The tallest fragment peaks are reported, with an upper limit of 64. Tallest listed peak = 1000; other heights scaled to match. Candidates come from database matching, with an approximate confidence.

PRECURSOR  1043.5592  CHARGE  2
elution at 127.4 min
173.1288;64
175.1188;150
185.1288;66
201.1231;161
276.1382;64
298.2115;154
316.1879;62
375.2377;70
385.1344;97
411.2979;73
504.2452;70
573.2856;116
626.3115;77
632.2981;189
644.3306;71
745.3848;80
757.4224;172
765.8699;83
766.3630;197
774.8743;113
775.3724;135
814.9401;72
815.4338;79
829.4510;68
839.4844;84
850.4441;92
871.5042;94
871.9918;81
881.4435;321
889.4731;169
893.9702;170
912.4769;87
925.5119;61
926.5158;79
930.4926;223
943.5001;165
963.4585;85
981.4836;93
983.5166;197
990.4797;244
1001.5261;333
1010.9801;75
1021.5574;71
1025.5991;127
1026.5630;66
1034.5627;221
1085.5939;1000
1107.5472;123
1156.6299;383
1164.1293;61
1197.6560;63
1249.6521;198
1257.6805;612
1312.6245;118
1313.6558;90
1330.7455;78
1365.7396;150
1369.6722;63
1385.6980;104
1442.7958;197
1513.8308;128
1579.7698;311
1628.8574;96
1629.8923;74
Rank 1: TVVSADAK[Carbamidomethyl]TAPVGGSELASLR
Reliability: fairly confident, 90%
PTMs: carbamidomethylation on K8
Elemental formula: C88H152N26O32
Monoisotopic mass: 2085.1066 Da
Precursor mass error: -1.3 ppm
Bonds covered: 12 of 20
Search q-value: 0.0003
Measured neutral mass: 2085.104 Da
Ion assignments: 175.1188 y1 | 375.2377 y3 | 889.4731 y9 | 1085.5939 y11 | 1156.6299 y12 | 1257.6805 y13 | 1442.7958 y14 | 1513.8308 y15 | 757.4224 y15^2 | 1628.8574 y16 | 814.9401 y16^2 | 850.4441 y17^2 | 893.9702 y18^2 | 943.5001 y19^2 | 201.1231 b2 | 573.2856 b6 | 644.3306 b7 | 829.4510 b8 | 930.4926 b9 | 1001.5261 b10 | 1197.6560 b12 | 815.4338 y8-NH3 | 626.3115 b7-H2O | 912.4769 b9-H2O | 983.5166 b10-H2O | 173.1288 a2 | 1034.5627 prec-H2O^2 | 185.1288 int. LA

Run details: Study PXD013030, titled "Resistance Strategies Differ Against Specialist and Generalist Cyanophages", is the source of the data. Sample details: organism: Synechococcus; treatment: uninfected. Proteins were cut into peptides with trypsin. Precursors were fragmented using HCD; instrument: Q Exactive.